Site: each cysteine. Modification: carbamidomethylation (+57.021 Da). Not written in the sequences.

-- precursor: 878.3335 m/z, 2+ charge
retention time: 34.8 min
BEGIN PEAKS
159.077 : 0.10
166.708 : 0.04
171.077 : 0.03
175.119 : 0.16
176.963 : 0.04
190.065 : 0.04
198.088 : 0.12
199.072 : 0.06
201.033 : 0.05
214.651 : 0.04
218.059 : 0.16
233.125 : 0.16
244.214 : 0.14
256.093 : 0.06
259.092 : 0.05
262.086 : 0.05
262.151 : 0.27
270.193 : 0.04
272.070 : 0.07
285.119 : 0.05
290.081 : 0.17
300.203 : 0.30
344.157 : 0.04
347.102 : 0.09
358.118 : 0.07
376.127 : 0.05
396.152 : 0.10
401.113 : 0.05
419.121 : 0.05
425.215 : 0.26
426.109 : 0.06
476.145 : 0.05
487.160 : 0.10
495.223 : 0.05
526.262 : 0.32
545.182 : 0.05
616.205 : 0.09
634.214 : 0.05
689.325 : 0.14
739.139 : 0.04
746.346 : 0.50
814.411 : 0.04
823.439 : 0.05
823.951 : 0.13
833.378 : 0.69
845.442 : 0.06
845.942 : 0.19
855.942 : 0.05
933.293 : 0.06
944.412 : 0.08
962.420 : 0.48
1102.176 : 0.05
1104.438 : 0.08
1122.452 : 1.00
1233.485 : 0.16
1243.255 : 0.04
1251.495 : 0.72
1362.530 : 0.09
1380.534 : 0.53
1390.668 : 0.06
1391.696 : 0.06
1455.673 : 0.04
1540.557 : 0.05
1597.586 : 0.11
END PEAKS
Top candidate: GTGCEECESGYTYSR
Certainty: secure
Lower-ranked matches: -
Modifications: only the fixed ones | Chemical formula: C69H102N20O30S2 | Mass error: +0.7 ppm | Intensity explained: 76% | Backbone bonds with an ion: 13 of 14 | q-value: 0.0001 | Protein match: Receptor protein kinase, putative (EHI_037140, C4M7N9) | Residues: 601-615 | Organism: Entamoeba histolytica | Neutral mass: 1754.652 Da
Fragment matches: 159.077 b2, 175.119 y1, 190.065 int(GC-CO), 198.088 b3-H2O, 218.059 int(GC), 259.092 int(EE), 262.086 int(CE-CO), 262.151 y2, 272.070 int(CE-H2O), 290.081 int(CE), 347.102 int(GCE), 358.118 b4-H2O, 376.127 b4, 401.113 int(CEE-H2O), 419.121 int(CEE), 425.215 y3, 476.145 int(GCEE), 487.160 b5-H2O, 526.262 y4, 616.205 b6-H2O, 634.214 b6, 689.325 y5, 746.346 y6, 833.378 y7, 944.412 y8-H2O, 962.420 y8, 1104.438 y9-H2O, 1122.452 y9, 1233.485 y10-H2O, 1251.495 y10, 1362.530 y11-H2O, 1380.534 y11, 1540.557 y12, 1597.586 y13

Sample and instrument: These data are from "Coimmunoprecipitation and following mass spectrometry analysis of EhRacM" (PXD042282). The sample is from Entamoeba histolytica HM-1:IMSS. Sample details: strain: HM-1:IMSS; material: trophozoites; genotype: empty vector (pEhEx-HA mock); treatment: DSP crosslinking; medium: BIS medium; extract: anti-HA co-immunoprecipitation eluate. Proteins were digested with trypsin. The peptides were measured on Orbitrap Fusion Lumos.